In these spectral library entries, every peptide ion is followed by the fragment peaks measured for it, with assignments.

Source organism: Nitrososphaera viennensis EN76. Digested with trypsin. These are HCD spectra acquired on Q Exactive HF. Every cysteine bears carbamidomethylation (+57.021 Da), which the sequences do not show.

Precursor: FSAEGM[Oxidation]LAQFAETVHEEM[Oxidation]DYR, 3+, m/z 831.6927
(120.080,1.000)[immonium F] (124.039,0.067) (131.081,0.111)[internal-SA-CO] (158.092,0.084)[y1-NH3] (159.076,0.112)[internal-SA] (162.091,0.075) (173.092,0.083)[internal-AE-CO] (175.118,0.142)[y1] (186.087,0.332) (188.037,0.044)
(200.102,0.077)[internal-AQ] (201.086,0.170)[internal-AE] (205.063,0.124)[internal-GM[Oxidation]] (207.112,0.360)[a2] (217.096,0.589)[b2-H2O] (229.129,0.095) (235.107,0.307)[b2] (244.128,0.061) (257.123,0.490) (258.108,0.125)[internal-AEG]
(288.117,0.070)[internal-SAE] (288.134,0.440)[b3-H2O] (306.144,0.073)[b3] (313.187,0.054)[internal-LAQ] (316.095,0.202)[internal-EGM[Oxidation]-H2O] (318.148,0.073)[internal-GM[Oxidation]L] (334.105,0.085)[internal-EGM[Oxidation]] (338.181,0.938)[y2] (345.139,0.045)[internal-SAEG] (347.170,0.049)[internal-AQF]
(356.191,0.218) (389.183,0.074)[internal-GM[Oxidation]LA] (405.143,0.078)[internal-AEGM[Oxidation]] (407.191,0.082)[a4] (417.176,0.048)[b4-H2O] (429.179,0.057) (435.187,0.099)[b4] (474.163,0.061) (498.197,0.096)[y7(2+)] (500.216,0.068)
(598.254,0.049)[y9(2+)] (600.243,0.047)[y4] (662.776,0.058)[y10(2+)] (665.290,0.046)[y5-CH4SO] (666.294,0.069)[y11-CH4SO(2+)] (698.289,0.102)[y11(2+)] (729.286,0.092)[y5] (753.661,0.066)[y19(3+)] (761.673,0.055) (771.827,0.178)[y12(2+)]
(794.328,0.091)[y6-CH4SO] (795.339,0.104) (803.857,0.053)[y13-CH4SO(2+)] (804.359,0.089)[y13-CH4SO(2+) M+1] (810.358,0.057)[precursor-CH4SO(3+)] (810.693,0.118)[precursor-CH4SO(3+) M+1] (826.021,0.093)[precursor-NH3(3+)] (827.346,0.120)[y13-NH3(2+)] (835.855,0.173)[y13(2+)] (839.377,0.099)[y14-CH4SO(2+)]
(854.354,0.045) (858.326,0.187)[y6] (871.375,0.438)[y14(2+)] (895.918,0.058)[y15-CH4SO(2+)] (927.918,0.228)[y15(2+)] (928.419,0.378)[y15(2+) M+1] (931.388,0.216)[y7-CH4SO] (931.518,0.160) (966.451,0.054) (969.436,0.056)[y16-CH4SO(2+)]
(995.384,0.385)[y7] (997.945,0.237)[y17-CH4SO(2+)] (1001.434,0.069)[y16(2+)] (1001.936,0.148)[y16(2+) M+1] (1018.550,0.337) (1029.946,0.338)[y17(2+)] (1030.448,0.542)[y17(2+) M+1] (1062.466,0.082) (1085.464,0.045)[y18-H2O(2+)] (1094.461,0.299)[y8]
(1097.987,0.051)[y19-CH4SO(2+)] (1098.484,0.100)[b10] (1119.597,0.298) (1129.987,0.167)[y19(2+)] (1142.005,0.049) (1173.502,0.070)[y20(2+)] (1195.499,0.118)[y9] (1205.471,0.061) (1220.646,0.206) (1260.544,0.090)[y10-CH4SO]
(1271.664,0.088) (1307.677,0.737) (1324.540,0.140)[y10] (1331.587,0.134)[y11-CH4SO] (1395.579,0.139)[y11] (1406.749,0.201) (1478.638,0.097) (1542.652,0.132)[y12] (1606.717,0.046)[y13-CH4SO] (1678.752,0.052)
Probability correct: 0.99